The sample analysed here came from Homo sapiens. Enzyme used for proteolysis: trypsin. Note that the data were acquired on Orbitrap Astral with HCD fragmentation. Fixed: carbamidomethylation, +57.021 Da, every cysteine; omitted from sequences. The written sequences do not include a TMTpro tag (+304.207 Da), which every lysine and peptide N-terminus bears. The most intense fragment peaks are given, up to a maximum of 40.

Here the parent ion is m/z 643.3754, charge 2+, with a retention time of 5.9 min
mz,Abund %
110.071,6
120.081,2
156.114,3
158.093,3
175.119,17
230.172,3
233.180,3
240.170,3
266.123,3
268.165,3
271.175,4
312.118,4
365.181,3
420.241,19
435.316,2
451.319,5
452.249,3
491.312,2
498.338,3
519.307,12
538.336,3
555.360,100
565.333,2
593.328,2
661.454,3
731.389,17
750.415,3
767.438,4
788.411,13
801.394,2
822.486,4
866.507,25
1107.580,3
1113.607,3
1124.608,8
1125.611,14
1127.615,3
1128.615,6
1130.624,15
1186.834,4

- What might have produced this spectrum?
  1) DVPDGPLLR	secure, 99%

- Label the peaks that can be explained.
  175.119 [y(1)+] | 498.338 [y(4)+] | 555.360 [y(5)+] | 767.438 [y(7)+] | 866.507 [y(8)+] | 420.241 [b(1)+] | 519.307 [b(2)+] | 731.389 [b(4)+] | 788.411 [b(5)+] | 158.093 [y(1)-NH3+] | 271.175 [y(2)-NH3+] | 538.336 [y(5)-NH3+] | 750.415 [y(7)-NH3+] | 491.312 [a(2)+] | 268.165 [internal-GPL] | 593.328 [internal-PDGPLL]

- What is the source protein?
  Breast cancer anti-estrogen resistance protein 1 (BCAR1, P56945), residues 315 to 323.

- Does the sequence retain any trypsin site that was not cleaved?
  None.

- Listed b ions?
  b1, b2, b4 and b5.

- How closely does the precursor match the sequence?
  The expected m/z is 643.3754, making the error 0.0 ppm.